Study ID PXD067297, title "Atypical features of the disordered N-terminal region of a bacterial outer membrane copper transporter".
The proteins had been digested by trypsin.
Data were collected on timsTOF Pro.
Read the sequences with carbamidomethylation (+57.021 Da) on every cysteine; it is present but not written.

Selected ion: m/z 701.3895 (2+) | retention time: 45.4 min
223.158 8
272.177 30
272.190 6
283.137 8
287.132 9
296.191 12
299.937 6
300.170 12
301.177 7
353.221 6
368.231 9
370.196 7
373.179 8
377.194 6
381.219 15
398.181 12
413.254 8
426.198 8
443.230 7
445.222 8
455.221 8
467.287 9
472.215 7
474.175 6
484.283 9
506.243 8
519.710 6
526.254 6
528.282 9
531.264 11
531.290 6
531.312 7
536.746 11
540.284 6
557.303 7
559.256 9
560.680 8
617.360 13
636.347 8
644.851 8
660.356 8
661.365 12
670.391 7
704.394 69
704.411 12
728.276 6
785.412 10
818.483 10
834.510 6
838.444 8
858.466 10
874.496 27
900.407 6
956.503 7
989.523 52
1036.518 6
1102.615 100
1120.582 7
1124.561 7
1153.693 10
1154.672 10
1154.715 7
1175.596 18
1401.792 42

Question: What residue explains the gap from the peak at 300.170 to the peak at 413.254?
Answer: Between the peaks lies a gap of 113.084, matching leucine or isoleucine (L/I), for which the residue mass is 113.084.

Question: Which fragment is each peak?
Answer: 617.360 y6, 704.394 y7, 874.496 y9, 989.523 y10, 1102.615 y11, 644.851 y12²⁺, 300.170 b2, 413.254 b3, 528.282 b4, 785.412 b7, 838.444 b8-H2O, 272.177 a2, 287.132 int(ASQ), 472.215 int(WLDG)

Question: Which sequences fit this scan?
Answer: LWLDGLSASQIAK (high)

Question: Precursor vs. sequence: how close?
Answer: Against the calculated m/z of 701.3905, the error is -1.4 ppm.

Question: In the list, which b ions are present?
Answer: b2, b3, b4 and b7.

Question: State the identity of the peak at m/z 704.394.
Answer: Peak m/z 704.394 -> y7: the last 7 residues (SASQIAK), charge 1+.